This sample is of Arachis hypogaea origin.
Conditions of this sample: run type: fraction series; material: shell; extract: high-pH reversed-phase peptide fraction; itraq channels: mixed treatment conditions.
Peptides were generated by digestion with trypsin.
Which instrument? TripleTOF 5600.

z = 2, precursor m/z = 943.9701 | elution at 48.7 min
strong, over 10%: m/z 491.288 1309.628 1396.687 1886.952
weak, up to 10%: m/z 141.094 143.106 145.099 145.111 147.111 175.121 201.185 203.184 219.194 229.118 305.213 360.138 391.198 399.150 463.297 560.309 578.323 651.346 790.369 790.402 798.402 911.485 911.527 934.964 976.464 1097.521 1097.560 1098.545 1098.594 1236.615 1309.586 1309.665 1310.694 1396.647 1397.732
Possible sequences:
1. [+304.2054]-WSPDGELFFITDR, 99%
Modifications: an iTRAQ 8-plex tag on the N-terminus | Error: -13.8 ppm | Observed mass: 1885.926 Da | Order taken from the database: P3-D4, G5-E6, F9-I10, T11-D12
Interpreted peaks: y1 175.121, y3 391.198, y5 651.346, y6 798.402, y7 911.485, y9 1097.560, y11 1309.628, y12 1396.687, b1 491.288, b2 578.323, b4 790.402, b6 976.464, b8 1236.615, b2-H2O 560.309, a1 463.297, prec-H2O 2+ 934.964, prec 1886.952, int PDGE 399.150, intact tag 305.213